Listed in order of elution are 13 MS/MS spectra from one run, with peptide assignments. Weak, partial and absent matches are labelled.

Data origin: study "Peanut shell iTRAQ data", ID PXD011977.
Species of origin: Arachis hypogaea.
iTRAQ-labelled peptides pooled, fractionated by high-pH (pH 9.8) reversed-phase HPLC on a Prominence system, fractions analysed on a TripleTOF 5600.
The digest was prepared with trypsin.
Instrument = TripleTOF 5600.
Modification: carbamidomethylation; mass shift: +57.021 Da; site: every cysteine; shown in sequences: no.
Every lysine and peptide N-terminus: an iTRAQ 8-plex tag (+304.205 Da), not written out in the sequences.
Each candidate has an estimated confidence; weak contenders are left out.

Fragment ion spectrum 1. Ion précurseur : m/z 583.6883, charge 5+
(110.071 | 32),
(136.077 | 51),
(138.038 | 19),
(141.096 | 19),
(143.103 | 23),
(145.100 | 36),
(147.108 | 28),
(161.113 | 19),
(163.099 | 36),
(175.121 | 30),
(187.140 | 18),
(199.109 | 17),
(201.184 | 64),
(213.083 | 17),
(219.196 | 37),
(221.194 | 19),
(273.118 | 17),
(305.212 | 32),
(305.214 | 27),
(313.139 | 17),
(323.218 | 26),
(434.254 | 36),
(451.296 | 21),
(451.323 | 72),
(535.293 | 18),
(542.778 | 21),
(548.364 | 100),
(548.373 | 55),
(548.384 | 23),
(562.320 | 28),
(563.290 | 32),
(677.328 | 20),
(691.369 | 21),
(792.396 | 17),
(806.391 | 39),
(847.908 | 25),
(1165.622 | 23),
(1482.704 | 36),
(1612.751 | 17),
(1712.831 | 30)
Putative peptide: EEYTTRPATEETINDPTNPK, probability 90%
Formula: C111[13C]14H200N32[15N]2O45
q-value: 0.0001
Interpreted peaks:
- 451.32: y1+
- 548.37: y2+
- 136.08: immonium Y
- 806.39: b11++
- 434.25: b1+
- 305.21: intact tag
- 563.29: b2+
- 1712.83: b12+
- 847.91: b12-H2O++
- 542.78: b6++
- 535.29: a2+

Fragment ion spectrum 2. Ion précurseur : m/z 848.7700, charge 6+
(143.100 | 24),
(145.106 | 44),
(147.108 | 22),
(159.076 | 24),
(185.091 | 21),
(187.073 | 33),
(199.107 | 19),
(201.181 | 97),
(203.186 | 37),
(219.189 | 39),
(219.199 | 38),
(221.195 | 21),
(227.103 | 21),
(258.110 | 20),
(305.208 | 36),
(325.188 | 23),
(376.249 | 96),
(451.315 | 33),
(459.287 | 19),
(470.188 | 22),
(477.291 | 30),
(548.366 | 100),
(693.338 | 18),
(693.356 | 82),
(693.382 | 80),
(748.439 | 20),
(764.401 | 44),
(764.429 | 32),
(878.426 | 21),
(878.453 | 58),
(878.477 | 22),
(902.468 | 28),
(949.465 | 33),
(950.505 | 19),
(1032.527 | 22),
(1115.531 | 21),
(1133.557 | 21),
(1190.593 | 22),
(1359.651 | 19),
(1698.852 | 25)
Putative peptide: ATTDANATTGADAAGENGVPEAGDKPVQMETDNKVEAPK, probability 60%
Interpreted peaks:
- 548.37: y2+
- 376.25: b1+
- 693.38: b4+
- 878.45: b6+
- 764.40: b5+
- 305.21: intact tag
- 451.32: y1+
- 949.47: b7+
- 477.29: b2+
- 1190.59: b10-H2O+
- 1032.53: b8-H2O+
- 1133.56: b9-H2O+
- 748.44: y4+
- 459.29: b2-H2O+

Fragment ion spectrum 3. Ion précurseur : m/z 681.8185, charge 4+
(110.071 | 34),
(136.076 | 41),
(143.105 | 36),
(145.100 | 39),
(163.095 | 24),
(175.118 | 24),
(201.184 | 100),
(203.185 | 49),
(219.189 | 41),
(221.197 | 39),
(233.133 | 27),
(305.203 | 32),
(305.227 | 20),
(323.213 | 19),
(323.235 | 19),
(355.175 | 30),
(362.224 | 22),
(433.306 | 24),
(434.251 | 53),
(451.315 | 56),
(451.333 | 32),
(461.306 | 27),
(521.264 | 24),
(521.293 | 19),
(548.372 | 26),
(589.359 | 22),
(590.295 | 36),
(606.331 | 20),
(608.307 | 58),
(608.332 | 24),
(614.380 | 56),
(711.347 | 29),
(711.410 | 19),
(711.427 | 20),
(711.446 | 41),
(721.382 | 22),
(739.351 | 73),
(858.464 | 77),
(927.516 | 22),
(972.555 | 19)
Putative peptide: ESSMVADSSNPEQMSEPYK, probability 90%
Formula: C100[13C]14H182N28[15N]2O42S2
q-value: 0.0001
Interpreted peaks:
- 739.35: b4+
- 608.31: b3+
- 614.38: y2+
- 451.32: y1+
- 434.25: b1+
- 136.08: immonium Y
- 590.30: b3-H2O+
- 433.31: y1-H2O+
- 521.26: y6-NH3++
- 927.52: y5+
- 711.43: y3+
- 521.29: b2+

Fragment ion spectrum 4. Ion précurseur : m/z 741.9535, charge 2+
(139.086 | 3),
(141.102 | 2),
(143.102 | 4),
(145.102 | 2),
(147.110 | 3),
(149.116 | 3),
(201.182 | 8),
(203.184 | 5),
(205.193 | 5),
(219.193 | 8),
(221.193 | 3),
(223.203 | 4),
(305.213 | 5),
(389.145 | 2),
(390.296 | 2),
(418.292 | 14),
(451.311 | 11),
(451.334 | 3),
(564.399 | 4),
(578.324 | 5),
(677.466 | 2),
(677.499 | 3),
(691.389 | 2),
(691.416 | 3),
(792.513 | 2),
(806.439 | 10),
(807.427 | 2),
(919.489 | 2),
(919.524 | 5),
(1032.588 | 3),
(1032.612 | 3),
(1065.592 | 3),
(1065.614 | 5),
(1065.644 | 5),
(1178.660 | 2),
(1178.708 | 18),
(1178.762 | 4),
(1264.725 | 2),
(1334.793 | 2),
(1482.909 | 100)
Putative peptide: ICLDILK, probability 70%; alternatively ICLEVLK, probability 30%
The fragments do not clearly separate these candidates.
Interpreted peaks for the first candidate:
- 1482.91: precursor+
- 418.29: b1+
- 451.31: y1+
- 806.44: b4+
- 305.21: intact tag
- 578.32: b2+
- 1065.61: y6+
- 919.52: b5+
- 564.40: y2+
- 1032.61: b6+
- 677.50: y3+
- 691.42: b3+
- 390.30: a1+
- 792.51: y4+

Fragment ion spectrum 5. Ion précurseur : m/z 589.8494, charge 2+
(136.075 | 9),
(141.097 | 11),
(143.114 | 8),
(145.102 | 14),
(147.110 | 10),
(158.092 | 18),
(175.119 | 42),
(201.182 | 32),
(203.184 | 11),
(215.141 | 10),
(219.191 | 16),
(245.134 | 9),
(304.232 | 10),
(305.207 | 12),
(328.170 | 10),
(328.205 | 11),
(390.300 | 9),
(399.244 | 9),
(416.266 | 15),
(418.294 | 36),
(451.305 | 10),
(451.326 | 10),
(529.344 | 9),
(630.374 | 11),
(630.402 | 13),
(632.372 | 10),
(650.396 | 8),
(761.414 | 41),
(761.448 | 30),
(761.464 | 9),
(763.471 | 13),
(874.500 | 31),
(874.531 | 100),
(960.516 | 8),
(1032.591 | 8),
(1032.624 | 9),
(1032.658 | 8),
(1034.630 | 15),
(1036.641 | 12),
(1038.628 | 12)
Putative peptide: LMTLAGLR, probability 99%
Formula: C45[13C]7H95N14[15N]O13S
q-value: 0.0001
Interpreted peaks:
- 175.12: y1+
- 418.29: b1+
- 761.45: y7+
- 158.09: y1-NH3+
- 416.27: y4+
- 763.47: b4+
- 630.40: y6+
- 328.21: y3-NH3+
- 632.37: b3-H2O+
- 399.24: y4-NH3+
- 529.34: y5+
- 390.30: a1+
- 650.40: b3+

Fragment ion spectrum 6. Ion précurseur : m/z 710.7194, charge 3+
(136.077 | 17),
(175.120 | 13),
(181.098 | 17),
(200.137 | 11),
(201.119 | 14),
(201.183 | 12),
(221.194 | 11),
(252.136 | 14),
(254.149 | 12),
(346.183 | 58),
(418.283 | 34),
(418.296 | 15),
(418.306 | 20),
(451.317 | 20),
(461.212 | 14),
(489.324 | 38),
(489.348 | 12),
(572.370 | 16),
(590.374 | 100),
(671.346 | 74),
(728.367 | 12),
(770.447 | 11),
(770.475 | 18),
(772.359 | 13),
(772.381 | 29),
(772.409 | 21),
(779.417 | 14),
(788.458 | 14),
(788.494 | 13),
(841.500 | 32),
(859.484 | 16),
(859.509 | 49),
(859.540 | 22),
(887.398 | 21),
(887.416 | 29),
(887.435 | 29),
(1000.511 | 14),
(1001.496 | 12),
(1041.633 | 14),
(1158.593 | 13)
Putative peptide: LATPTALSALDTPLDGNR, probability 99%
Formula: C85[13C]7H156N25[15N]O31
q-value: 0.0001
Interpreted peaks:
- 590.37: b3+
- 671.35: y6+
- 346.18: y3+
- 859.51: b6+
- 841.50: b6-H2O+
- 887.42: y8+
- 772.38: y7+
- 770.48: b5-H2O+
- 572.37: b3-H2O+
- 418.30: b1+
- 1000.51: y9+
- 1041.63: b8-H2O+
- 461.21: y4+
- 175.12: y1+
- 788.49: b5+
- 1158.59: y11+

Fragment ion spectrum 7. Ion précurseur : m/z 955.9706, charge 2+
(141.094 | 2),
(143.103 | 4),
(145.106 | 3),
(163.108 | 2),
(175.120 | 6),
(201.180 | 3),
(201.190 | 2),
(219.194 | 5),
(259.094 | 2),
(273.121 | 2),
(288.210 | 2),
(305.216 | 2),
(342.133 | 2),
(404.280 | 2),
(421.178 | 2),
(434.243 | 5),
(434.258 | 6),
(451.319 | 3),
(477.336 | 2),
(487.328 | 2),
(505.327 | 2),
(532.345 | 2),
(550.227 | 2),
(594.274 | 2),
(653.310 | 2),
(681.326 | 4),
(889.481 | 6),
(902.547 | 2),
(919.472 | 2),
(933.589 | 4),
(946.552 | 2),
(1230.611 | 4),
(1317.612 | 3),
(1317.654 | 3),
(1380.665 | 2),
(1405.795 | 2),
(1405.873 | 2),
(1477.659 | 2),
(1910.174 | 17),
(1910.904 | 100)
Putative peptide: ECSPEDLLIEMDR, probability 99%
Formula: C72[13C]7H131N20[15N]O29S2
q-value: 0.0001
Interpreted peaks:
- 889.48: y7+
- 175.12: y1+
- 434.26: b1+
- 1230.61: y10+
- 681.33: b3+
- 1317.65: y11+
- 1477.66: y12+
- 305.22: intact tag
- 273.12: y2-NH3+
- 550.23: y4+
- 594.27: b2+
- 653.31: a3+
- 421.18: y3+

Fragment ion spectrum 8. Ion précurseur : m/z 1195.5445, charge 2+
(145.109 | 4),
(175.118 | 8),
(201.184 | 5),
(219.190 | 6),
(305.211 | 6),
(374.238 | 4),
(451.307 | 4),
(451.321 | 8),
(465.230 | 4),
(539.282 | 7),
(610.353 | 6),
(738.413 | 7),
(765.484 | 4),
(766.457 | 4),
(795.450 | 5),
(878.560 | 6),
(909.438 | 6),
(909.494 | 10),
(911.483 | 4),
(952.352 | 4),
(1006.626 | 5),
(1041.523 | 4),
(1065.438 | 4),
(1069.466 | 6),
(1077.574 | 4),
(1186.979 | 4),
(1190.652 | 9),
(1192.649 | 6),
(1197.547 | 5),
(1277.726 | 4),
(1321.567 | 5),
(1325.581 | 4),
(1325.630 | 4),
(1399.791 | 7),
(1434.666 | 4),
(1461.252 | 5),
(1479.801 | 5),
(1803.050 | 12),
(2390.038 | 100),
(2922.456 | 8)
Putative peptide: CMCEALQQIMENQCDR, probability 90%
Formula: C86[13C]7H156N29[15N]O33S5
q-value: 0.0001
Interpreted peaks:
- 175.12: y1+
- 305.21: intact tag
- 1069.47: b6+
- 1321.57: y10+
- 1197.55: b7+
- 1434.67: y11+
- 1186.98: precursor-NH3++
- 1065.44: y8+
- 1325.58: b8+
- 952.35: y7+

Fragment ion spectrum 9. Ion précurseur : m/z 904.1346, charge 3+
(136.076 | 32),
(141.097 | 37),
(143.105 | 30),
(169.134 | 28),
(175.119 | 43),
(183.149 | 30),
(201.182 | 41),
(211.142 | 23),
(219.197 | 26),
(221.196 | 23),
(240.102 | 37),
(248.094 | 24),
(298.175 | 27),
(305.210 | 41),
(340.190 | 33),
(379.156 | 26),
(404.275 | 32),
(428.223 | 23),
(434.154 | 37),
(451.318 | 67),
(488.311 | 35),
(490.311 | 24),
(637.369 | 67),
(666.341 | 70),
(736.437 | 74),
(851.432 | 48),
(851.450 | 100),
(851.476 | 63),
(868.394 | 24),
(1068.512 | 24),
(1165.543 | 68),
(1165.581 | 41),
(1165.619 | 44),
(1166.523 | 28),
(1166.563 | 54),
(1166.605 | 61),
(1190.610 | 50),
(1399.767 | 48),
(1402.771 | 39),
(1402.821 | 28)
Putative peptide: ANFVDPLEQQVPVTSDGFWTR, probability 90%
Formula: C116[13C]7H184N31[15N]O37
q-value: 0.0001
Interpreted peaks:
- 851.45: b5+
- 736.44: b4+
- 666.34: y5+
- 637.37: b3+
- 175.12: y1+
- 1165.58: y10+
- 340.19: int PLE
- 298.18: int PVT
- 868.39: y7+
- 1068.51: y9+

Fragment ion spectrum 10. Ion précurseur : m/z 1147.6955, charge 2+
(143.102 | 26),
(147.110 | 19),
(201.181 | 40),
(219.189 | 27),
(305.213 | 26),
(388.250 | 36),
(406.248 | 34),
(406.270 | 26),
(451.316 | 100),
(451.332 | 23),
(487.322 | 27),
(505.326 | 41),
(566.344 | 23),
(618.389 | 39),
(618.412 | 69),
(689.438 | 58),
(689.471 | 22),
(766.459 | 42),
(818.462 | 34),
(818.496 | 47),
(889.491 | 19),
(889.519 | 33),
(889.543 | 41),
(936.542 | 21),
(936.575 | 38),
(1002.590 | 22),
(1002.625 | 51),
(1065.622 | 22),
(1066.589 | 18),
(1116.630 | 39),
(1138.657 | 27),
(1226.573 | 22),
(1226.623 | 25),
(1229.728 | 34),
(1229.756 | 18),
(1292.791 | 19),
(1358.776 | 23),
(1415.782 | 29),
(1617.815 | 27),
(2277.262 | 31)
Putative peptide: TVLAEAINIEGLSLDK, probability 99%
Formula: C88[13C]14H176N24[15N]2O32
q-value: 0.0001
Interpreted peaks:
- 451.32: y1+
- 618.41: b3+
- 689.44: b4+
- 1002.63: b7+
- 818.50: b5+
- 766.46: y4+
- 505.33: b2+
- 936.58: y6+
- 1229.73: b9+
- 889.52: b6+
- 1415.78: b11+
- 487.32: b2-H2O+
- 1138.66: precursor-H2O++
- 305.21: intact tag
- 1358.78: b10+
- 566.34: y2+
- 1065.62: y7+
- 936.54: y15-NH3++

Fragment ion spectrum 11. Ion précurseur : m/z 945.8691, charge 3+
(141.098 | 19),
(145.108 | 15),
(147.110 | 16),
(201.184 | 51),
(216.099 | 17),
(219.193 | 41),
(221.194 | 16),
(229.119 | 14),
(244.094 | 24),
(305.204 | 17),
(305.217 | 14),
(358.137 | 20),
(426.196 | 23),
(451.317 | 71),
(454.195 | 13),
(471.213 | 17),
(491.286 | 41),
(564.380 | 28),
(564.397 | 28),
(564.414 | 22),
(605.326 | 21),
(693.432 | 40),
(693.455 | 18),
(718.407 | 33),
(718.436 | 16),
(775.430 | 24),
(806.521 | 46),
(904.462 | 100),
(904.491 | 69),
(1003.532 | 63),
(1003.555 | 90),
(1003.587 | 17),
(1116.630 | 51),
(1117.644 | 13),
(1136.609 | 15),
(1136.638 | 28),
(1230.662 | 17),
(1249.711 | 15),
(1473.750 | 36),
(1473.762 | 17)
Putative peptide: WGGLGEVLGGNELIDSQLEIK, probability 50%; alternatively WGGLGEVLGGNELIDSQIEIK, probability 50%
I/L variants: identical fragment masses.
Interpreted peaks for the first candidate:
- 1003.56: b7+
- 451.32: y1+
- 904.49: b6+
- 1116.63: b8+
- 806.52: y4+
- 491.29: b1+
- 718.41: b4+
- 1136.64: y7+
- 564.40: y2+
- 775.43: b5+
- 605.33: b3+
- 693.46: y3+
- 1230.66: b10+
- 1473.76: b12+
- 1003.59: y6-H2O+
- 1249.71: y8+

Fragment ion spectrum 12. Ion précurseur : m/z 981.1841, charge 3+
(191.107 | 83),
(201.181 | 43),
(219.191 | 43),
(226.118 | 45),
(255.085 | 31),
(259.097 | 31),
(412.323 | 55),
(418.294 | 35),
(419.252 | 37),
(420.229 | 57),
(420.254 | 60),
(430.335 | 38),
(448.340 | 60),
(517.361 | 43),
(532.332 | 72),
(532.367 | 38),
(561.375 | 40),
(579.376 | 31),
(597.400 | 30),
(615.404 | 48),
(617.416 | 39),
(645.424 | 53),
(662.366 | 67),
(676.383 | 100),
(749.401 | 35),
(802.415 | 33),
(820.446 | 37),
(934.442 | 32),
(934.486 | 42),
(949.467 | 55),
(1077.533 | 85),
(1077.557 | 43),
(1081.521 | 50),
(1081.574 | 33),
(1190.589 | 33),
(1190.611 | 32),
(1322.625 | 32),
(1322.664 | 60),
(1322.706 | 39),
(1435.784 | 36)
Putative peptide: DLESAEQLSTQIGALFEEPQIYR, probability 90%
Formula: C123[13C]7H205N32[15N]O44
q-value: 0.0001
Interpreted peaks:
- 676.38: y5+
- 1077.53: b7+
- 662.37: b3+
- 1322.66: y11+
- 949.47: b6+
- 1081.52: y8+
- 820.45: b5+
- 1435.78: y12+
- 749.40: b4+
- 802.42: b5-H2O+
- 1190.61: b8+

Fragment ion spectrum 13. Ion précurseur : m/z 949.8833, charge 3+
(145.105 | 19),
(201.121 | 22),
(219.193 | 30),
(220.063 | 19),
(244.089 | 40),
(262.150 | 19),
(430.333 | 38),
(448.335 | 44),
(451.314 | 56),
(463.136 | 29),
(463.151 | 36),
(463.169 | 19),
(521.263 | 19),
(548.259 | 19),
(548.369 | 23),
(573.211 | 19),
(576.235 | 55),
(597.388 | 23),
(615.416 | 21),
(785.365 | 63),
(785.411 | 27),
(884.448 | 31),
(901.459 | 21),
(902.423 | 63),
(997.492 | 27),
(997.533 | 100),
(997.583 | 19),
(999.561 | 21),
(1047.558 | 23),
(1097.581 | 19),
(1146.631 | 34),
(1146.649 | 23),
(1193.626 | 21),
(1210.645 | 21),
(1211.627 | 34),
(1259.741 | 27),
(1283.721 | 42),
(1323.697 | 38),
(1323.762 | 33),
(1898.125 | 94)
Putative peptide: VVGMVEGAVLVVDAGEGPLAQTK, probability 60%; alternatively GSFDGVPVFQSDLLVVKK, probability 15%
The fragments do not clearly separate these candidates.
Interpreted peaks for the first candidate:
- 451.31: y1+
- 1259.74: b10+
- 1146.65: b9+